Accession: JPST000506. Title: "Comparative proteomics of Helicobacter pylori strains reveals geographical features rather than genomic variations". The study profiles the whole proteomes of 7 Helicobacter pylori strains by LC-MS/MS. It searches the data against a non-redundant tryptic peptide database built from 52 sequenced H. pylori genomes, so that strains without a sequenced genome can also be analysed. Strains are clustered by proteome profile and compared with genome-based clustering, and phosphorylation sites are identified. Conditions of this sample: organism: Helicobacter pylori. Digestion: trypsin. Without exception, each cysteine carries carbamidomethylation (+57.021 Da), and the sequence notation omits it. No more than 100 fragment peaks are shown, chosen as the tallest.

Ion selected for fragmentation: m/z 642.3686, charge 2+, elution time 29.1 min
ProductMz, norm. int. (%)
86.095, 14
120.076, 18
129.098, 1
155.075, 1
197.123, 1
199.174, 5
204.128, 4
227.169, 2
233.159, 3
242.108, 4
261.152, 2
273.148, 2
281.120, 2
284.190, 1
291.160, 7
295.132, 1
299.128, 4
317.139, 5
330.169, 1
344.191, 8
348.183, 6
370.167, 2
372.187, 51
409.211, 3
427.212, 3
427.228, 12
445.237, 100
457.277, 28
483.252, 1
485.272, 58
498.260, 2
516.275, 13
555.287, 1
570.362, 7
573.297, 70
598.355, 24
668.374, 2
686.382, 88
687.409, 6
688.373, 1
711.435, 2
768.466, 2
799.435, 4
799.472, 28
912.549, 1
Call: (pyro)-QLFLIIGAPGSGK, 99%
Monoisotopic mass: 1282.7285 Da
Share of listed intensity explained: 87%
Source protein: Adenylate kinase (adk, P56104)
Residues: 3-15
Taxon: Helicobacter pylori
Assigned peaks: imm. L/I 86.095, a2 197.123, y3 291.160, y4-H2O 330.169, a3 344.191, y4 348.183, b3 372.187, y5-H2O 427.228, y5 445.237, a4 457.277, b4 485.272, y6-H2O 498.260, y6 516.275, y7-H2O 555.287, a5 570.362, y7 573.297, b5 598.355, y8-H2O 668.374, y8 686.382, b6 711.435, b7 768.466, y9 799.472, y10 912.549